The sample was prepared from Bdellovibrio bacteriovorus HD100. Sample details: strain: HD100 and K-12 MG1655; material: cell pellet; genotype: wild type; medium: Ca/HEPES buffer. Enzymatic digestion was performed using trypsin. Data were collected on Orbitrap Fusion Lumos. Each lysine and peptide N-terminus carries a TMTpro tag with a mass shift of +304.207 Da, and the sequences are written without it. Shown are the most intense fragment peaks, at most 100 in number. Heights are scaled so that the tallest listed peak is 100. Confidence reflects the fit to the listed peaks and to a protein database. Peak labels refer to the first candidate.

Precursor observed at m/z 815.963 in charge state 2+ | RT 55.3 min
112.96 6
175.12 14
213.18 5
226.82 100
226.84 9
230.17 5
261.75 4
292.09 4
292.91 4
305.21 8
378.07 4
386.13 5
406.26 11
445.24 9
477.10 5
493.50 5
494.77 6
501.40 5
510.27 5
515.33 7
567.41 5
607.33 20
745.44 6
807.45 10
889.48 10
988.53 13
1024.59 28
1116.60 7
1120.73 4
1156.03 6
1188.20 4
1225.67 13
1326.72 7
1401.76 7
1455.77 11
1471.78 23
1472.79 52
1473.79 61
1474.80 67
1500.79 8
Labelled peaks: [(175.12, "y1 +R"), (515.33, "y4 +LLN"), (1024.59, "y9"), (1225.67, "y11 +SN"), (406.26, "b1 +T"), (607.33, "b3 +SN"), (889.48, "b6 +PNA"), (988.53, "b7 +V"), (1116.60, "b8 +Q"), (807.45, "precursor-NH3(2+)"), (510.27, "int. PNAVQ"), (305.21, "intact tag")]
ID: TSNPNAVQLLNR
ID confidence: very high
Could also be: none close
Molecular formula: C63[13C]7H120N20[15N]2O22
Calculated mass: 1629.9123 Da
Share of listed intensity explained: 25%
Backbone bonds with an ion: 6 of 11
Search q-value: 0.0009
Residues whose order the peaks leave open: S2-N3, P4-A6, L9-N11